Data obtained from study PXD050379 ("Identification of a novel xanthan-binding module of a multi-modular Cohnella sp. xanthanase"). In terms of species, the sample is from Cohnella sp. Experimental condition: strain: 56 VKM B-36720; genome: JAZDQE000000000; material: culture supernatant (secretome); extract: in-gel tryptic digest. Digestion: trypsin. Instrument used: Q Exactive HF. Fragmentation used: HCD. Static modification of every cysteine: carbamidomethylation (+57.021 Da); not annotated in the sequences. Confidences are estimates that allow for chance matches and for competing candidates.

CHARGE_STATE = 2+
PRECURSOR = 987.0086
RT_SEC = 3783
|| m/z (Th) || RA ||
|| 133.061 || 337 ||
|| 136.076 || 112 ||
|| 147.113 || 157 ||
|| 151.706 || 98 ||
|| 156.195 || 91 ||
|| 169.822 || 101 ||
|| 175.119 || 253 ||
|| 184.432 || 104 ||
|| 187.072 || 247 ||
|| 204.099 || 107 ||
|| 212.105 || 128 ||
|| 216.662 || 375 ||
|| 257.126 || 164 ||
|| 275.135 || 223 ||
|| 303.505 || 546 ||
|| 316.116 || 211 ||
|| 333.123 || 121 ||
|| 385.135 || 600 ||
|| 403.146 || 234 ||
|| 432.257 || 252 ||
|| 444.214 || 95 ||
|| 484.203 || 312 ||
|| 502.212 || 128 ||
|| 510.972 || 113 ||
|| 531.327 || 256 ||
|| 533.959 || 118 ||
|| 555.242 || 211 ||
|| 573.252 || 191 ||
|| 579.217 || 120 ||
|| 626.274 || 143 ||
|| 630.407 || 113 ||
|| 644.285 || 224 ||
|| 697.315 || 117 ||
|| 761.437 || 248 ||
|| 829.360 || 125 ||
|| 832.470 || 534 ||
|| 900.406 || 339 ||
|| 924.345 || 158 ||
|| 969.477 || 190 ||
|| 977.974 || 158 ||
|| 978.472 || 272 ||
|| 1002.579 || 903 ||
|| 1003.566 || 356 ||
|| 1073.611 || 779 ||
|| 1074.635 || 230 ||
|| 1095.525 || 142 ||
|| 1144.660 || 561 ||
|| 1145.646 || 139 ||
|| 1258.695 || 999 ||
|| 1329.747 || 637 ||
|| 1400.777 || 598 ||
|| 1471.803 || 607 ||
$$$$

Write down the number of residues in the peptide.
Residue count: 21.

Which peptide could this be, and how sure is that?
DAESVAAANAAGIAMVVTGVR (secure, 99%)

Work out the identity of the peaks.
175.119: y1
432.257: y4
531.327: y5
761.437: y7
832.470: y8
1002.579: y10
1073.611: y11
1144.660: y12
1258.695: y13
1329.747: y14
1400.777: y15
1471.803: y16
187.072: b2
316.116: b3
403.146: b4
502.212: b5
573.252: b6
644.285: b7
829.360: b9
900.406: b10
385.135: b4-18
484.203: b5-18
555.242: b6-18
626.274: b7-18
697.315: b8-18
257.126: int AAN

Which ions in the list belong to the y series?
y1, y4, y5, y7, y8, y10, y11, y12, y13, y14, y15 and y16.

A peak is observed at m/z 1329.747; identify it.
m/z 1329.747 is labelled y14, which refers to the last 14 residues (ANAAGIAMVVTGVR), charge 1+.

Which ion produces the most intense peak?
The annotation at m/z 1258.695 is y13, which stands for the last 13 residues (NAAGIAMVVTGVR), charge 1+.

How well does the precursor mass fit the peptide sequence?
Against the calculated m/z of 987.0097, the error is -1.1 ppm.